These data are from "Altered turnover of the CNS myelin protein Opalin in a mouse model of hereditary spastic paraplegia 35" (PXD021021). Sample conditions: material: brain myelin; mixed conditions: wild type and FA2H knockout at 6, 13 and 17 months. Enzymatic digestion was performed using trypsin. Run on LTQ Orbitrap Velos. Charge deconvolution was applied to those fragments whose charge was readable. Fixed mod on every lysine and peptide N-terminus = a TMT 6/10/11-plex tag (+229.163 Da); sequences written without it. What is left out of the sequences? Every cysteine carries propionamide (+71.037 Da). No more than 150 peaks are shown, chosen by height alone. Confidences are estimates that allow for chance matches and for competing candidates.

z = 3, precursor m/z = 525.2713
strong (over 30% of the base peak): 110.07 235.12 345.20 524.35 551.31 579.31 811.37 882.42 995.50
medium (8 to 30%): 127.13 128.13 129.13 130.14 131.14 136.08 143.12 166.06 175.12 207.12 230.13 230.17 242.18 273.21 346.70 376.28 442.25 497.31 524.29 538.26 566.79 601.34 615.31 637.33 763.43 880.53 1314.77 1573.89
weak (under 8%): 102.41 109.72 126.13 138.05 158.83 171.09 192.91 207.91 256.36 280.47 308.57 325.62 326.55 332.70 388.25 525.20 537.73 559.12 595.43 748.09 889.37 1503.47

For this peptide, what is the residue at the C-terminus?
Arginine, symbol R.

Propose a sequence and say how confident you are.
#1 DPHLACVAYER | 99%

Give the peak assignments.
175.12 is y1, 538.26 is y4, 637.33 is y5, 811.37 is y6, 882.42 is y7, 995.50 is y8, 566.79 is y9²⁺, 615.31 is y10²⁺, 345.20 is b1, 442.25 is b2, 579.31 is b3, 346.70 is b4²⁺, 763.43 is b5, 551.31 is a3, 207.12 is int PH-CO, 235.12 is int PH, 110.07 is Imm-H, 136.08 is Imm-Y, 230.17 is tag ion, 126.13 is tag reporter, 127.13 is tag reporter, 128.13 is tag reporter, 129.13 is tag reporter, 130.14 is tag reporter, 131.14 is tag reporter

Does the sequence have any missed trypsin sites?
No, none.